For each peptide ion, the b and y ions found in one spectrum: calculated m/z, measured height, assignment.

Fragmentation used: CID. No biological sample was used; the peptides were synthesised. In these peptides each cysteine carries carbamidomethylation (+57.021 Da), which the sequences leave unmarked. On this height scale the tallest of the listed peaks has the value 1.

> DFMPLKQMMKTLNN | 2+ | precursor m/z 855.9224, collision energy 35
247.104, 0.02 <y2>
263.103, 0.09 <b2>
360.188, 0.25 <y3>
394.143, 0.05 <b3>
426.209, 0.03 <y7^2>
461.235, 0.06 <y4>
490.239, 0.02 <y8^2>
491.196, 0.05 <b4>
496.241, 0.01 <b8^2>
554.286, 0.07 <y9^2>
589.330, 0.18 <y5>
604.280, 0.07 <b5>
659.354, 0.86 <y11^2>
676.332, 0.20 <b11^2>
720.371, 0.19 <y6>
724.875, 0.29 <y12^2>
732.874, 0.21 <b12^2>
789.896, 0.69 <b13^2>
798.409, 1.00 <y13^2>
860.433, 0.09 <b7>
979.470, 0.16 <y8>
991.474, 0.16 <b8>
1107.565, 0.14 <y9>
1122.514, 0.22 <b9>
1220.649, 0.04 <y10>
1250.609, 0.29 <b10>
1317.702, 0.25 <y11>
1351.657, 0.08 <b11>
1448.742, 0.03 <y12>
1464.741, 0.12 <b12>
1578.784, 0.01 <b13>

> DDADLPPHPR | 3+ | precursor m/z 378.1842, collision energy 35
175.119, 0.04 <y1>
205.119, 0.01 <y3^2>
231.061, 0.25 <b2>
253.645, 0.01 <y4^2>
272.172, 0.03 <y2>
302.098, 0.33 <b3>
302.172, 0.33 <y5^2>
358.714, 0.56 <y6^2>
409.231, 0.04 <y3>
416.227, 0.28 <y7^2>
417.125, 0.10 <b4>
451.746, 1.00 <y8^2>
506.283, 0.03 <y4>
509.259, 0.11 <y9^2>
530.209, 0.05 <b5>
603.336, 0.02 <y5>
716.420, 0.01 <y6>
902.484, 0.01 <y8>

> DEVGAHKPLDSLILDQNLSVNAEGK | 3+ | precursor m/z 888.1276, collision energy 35
305.135, 0.01 <b6^2>
309.166, 0.01 <y6^2>
333.177, 0.04 <y3>
344.145, 0.02 <b3>
352.682, 0.01 <y7^2>
369.182, 0.01 <b7^2>
401.167, 0.01 <b4>
404.214, 0.08 <y4>
409.224, 0.01 <y8^2>
466.246, 0.01 <y9^2>
472.204, 0.02 <b5>
474.251, 0.01 <b9^2>
518.257, 0.32 <y5>
530.275, 0.02 <y10^2>
531.764, 0.04 <b10^2>
575.280, 0.02 <b11^2>
587.789, 0.01 <y11^2>
609.263, 0.06 <b6>
617.325, 0.23 <y6>
631.822, 0.12 <b12^2>
644.331, 0.03 <y12^2>
688.364, 0.38 <b13^2>
700.873, 0.05 <y13^2>
704.357, 0.68 <y7>
737.358, 0.08 <b7>
744.906, 0.33 <b14^2>
757.415, 0.01 <y14^2>
800.931, 0.04 <y15^2>
802.420, 0.67 <b15^2>
817.441, 0.33 <y8>
834.410, 0.02 <b8>
858.444, 0.04 <y16^2>
866.449, 0.40 <b16^2>
914.986, 0.12 <y17^2>
923.471, 0.46 <b17^2>
931.484, 0.32 <y9>
947.495, 0.04 <b9>
963.513, 0.05 <y18^2>
980.013, 1.00 <b18^2>
1023.529, 0.30 <b19^2>
1027.560, 0.05 <y19^2>
1059.543, 0.27 <y10>
1062.521, 0.11 <b10>
1130.084, 0.31 <b21^2>
1131.608, 0.12 <y21^2>
1149.553, 0.02 <b11>
1160.119, 0.03 <y22^2>
1165.603, 0.38 <b22^2>
1174.570, 0.59 <y11>
1209.653, 0.02 <y23^2>
1262.638, 0.06 <b12>
1287.654, 0.39 <y12>
1375.722, 0.10 <b13>
1400.738, 0.07 <y13>
1488.806, 0.04 <b14>
1513.822, 0.01 <y14>
1600.854, 0.02 <y15>
1603.833, 0.04 <b15>
1715.881, 0.01 <y16>
1731.891, 0.01 <b16>
1828.965, 0.01 <y17>
1845.934, 0.01 <b17>
1926.018, 0.01 <y18>
1959.018, 0.01 <b18>

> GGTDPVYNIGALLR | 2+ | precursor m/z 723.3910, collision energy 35
216.098, 0.01 <b3>
288.203, 0.07 <y2>
331.125, 0.11 <b4>
401.287, 0.12 <y3>
428.178, 0.04 <b5>
460.272, 0.01 <y8^2>
472.324, 0.13 <y4>
527.246, 0.23 <b6>
529.346, 0.60 <y5>
558.332, 1.00 <y10^2>
615.846, 0.46 <y11^2>
642.430, 0.23 <y6>
666.370, 0.07 <y12^2>
690.309, 0.32 <b7>
694.880, 0.04 <y13^2>
756.473, 0.39 <y7>
804.352, 0.09 <b8>
917.436, 0.26 <b9>
919.536, 0.54 <y8>
974.458, 0.09 <b10>
1018.604, 0.12 <y9>
1045.495, 0.07 <b11>
1115.657, 0.81 <y10>
1158.579, 0.07 <b12>
1230.684, 0.03 <y11>
1271.663, 0.09 <b13>
1331.732, 0.01 <y12>

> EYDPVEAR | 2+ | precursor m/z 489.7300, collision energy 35
175.119, 0.10 <y1>
237.637, 0.01 <y4^2>
246.156, 1.00 <y2>
286.164, 0.68 <y5^2>
293.113, 0.04 <b2>
343.677, 0.18 <y6^2>
375.199, 0.51 <y3>
408.140, 0.05 <b3>
425.209, 0.03 <y7^2>
474.267, 0.09 <y4>
505.193, 0.01 <b4>
571.320, 0.43 <y5>
604.261, 0.01 <b5>
686.347, 0.16 <y6>
733.304, 0.03 <b6>
804.341, 0.01 <b7>
849.410, 0.01 <y7>

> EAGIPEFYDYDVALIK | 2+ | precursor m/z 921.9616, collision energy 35
258.108, 0.01 <b3>
260.197, 0.01 <y2>
371.193, 0.09 <b4>
373.281, 0.01 <y3>
444.318, 0.01 <y4>
468.245, 0.01 <b5>
543.386, 0.02 <y5>
597.288, 0.01 <b6>
658.413, 0.01 <y6>
736.869, 0.96 <y12^2>
744.356, 0.02 <b7>
793.411, 0.02 <y13^2>
821.477, 0.04 <y7>
821.922, 0.04 <y14^2>
907.420, 0.01 <b8>
936.504, 0.05 <y8>
1022.447, 0.01 <b9>
1099.567, 0.11 <y9>
1185.510, 0.01 <b10>
1246.635, 0.08 <y10>
1300.537, 0.01 <b11>
1375.678, 0.02 <y11>
1399.605, 0.01 <b12>
1470.642, 0.01 <b13>
1472.731, 1.00 <y12>
1583.726, 0.01 <b14>
1585.815, 0.01 <y13>
1642.836, 0.01 <y14>
1696.810, 0.01 <b15>